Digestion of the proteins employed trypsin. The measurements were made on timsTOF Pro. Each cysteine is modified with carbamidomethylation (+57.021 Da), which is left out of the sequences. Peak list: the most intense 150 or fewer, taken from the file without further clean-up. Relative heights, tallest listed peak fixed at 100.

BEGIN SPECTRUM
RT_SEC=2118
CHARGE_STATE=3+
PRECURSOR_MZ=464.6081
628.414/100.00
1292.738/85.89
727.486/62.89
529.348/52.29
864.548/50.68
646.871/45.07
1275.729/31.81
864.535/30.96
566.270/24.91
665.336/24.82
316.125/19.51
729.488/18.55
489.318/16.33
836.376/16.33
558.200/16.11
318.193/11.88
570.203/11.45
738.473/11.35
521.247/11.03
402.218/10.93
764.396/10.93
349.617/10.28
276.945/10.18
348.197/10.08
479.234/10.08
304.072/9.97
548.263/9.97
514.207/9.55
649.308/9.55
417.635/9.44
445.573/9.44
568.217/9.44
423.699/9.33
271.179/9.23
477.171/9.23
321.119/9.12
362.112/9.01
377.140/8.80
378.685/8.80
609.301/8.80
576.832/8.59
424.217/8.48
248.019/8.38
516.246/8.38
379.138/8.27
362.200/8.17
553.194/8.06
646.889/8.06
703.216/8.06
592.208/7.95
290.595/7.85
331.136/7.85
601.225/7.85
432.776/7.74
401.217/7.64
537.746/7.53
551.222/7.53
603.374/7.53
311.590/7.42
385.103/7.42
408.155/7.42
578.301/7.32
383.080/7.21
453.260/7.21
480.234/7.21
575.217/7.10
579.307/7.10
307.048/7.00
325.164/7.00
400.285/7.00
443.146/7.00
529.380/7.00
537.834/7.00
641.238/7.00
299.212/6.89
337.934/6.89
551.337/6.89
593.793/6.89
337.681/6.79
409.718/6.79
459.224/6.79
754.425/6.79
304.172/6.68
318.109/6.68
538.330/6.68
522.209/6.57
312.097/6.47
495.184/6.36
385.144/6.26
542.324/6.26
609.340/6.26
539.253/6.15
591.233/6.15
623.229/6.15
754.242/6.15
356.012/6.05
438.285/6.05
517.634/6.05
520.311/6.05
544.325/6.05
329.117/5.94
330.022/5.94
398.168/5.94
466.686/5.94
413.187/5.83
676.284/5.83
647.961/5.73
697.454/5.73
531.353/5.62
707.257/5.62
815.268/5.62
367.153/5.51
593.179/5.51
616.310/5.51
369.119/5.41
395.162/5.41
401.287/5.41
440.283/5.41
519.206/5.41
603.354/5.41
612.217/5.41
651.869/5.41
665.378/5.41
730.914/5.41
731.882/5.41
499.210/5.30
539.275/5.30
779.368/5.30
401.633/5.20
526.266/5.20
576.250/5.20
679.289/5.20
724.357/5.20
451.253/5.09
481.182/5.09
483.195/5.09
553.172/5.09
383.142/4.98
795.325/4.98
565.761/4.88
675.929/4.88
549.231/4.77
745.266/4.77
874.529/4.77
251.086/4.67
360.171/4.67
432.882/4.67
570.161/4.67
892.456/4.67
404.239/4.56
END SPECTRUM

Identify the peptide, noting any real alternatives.
VSNNLHVVGALLR [secure, 99%]

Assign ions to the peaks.
- 529.348: y5
- 628.414: y6
- 727.486: y7
- 864.535: y8
- 432.776: y8 2+
- 489.318: y9 2+
- 603.354: y11 2+
- 1292.738: y12
- 646.871: y12 2+
- 665.336: b6
- 764.396: b7
- 271.179: y2-NH3
- 537.834: y10-NH3 2+
- 1275.729: y12-NH3
- 398.168: b4-NH3
- 316.125: SNN internal
- 479.234: NNLH internal

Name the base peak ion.
m/z 628.414 is labelled y6, which refers to the last 6 residues (VGALLR), charge 1+.

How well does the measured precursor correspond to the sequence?
Expected m/z 464.6088; deviation -1.4 ppm.